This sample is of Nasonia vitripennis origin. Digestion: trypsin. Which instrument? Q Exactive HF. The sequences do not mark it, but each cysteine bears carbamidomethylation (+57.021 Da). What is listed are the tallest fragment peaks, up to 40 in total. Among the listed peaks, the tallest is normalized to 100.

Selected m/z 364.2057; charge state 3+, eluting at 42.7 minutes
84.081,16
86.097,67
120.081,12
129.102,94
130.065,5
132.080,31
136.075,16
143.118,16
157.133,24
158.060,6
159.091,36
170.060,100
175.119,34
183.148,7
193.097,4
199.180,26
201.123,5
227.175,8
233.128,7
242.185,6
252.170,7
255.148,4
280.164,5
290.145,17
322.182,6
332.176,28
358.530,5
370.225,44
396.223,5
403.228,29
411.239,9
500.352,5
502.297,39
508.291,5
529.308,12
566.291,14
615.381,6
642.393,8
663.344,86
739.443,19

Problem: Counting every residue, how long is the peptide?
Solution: 8 residues long.

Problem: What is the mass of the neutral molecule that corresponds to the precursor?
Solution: Using (m/z − 1.00728) × 3, the mass is 1089.595 Da.

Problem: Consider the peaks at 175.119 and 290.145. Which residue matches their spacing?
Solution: The peaks are 115.026 apart, matching aspartate (D) with residue mass 115.027.

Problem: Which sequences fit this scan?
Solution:
#1 WLKPYIDR [99%]

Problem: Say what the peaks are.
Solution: 175.119 is y1 +R, 290.145 is y2 +D, 403.228 is y3 +I, 566.291 is y4 +Y, 663.344 is y5 +P, 332.176 is y5²⁺, 396.223 is y6²⁺ +K, 411.239 is b3-NH3, 508.291 is b4-NH3, 358.530 is prec-NH3³⁺, 242.185 is internal LK, 84.081 is imm. K-NH3, 86.097 is imm. L/I, 136.075 is imm. Y, 159.091 is imm. W